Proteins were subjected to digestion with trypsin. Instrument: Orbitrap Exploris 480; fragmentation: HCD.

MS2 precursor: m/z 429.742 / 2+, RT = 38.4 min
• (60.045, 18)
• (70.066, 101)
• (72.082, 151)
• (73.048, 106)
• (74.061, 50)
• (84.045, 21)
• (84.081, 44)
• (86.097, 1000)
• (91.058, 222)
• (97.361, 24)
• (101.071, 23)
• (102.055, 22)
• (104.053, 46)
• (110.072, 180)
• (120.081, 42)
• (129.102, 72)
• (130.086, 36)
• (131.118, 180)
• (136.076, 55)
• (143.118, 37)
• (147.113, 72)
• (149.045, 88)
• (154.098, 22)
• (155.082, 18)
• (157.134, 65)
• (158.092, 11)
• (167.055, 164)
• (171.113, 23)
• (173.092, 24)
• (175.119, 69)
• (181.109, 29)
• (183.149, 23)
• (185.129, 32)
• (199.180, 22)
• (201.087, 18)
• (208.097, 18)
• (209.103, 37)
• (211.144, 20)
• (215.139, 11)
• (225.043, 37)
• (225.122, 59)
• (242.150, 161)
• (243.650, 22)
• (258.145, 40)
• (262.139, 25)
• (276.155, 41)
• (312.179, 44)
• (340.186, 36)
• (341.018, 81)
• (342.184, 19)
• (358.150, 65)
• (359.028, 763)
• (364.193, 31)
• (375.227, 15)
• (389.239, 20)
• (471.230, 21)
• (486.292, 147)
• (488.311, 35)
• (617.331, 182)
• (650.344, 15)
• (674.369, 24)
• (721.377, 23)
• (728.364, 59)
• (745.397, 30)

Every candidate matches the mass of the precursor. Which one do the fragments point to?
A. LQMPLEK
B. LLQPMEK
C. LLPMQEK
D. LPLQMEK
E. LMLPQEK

Selected: A, LQMPLEK. Matching the b and y ions to the spectrum gives 8 for A, 3 for B, 3 for C, 4 for D and 3 for E.

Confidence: 0.99
Fragment annotation:
70.066: immonium P
84.045: immonium E-H2O
84.081: immonium K-NH3
86.097: immonium L/I
101.071: immonium Q
102.055: immonium E
104.053: immonium M
129.102: y1-H2O
130.086: y1-NH3
147.113: y1
225.122: b2-NH3
242.150: b2
243.650: y4^2+
258.145: y2-H2O
276.155: y2
340.186: internal PLE
342.184: internal MPL
364.193: y6-H2O^2+
389.239: y3
471.230: internal MPLE
486.292: y4
617.331: y5
728.364: y6-NH3
745.397: y6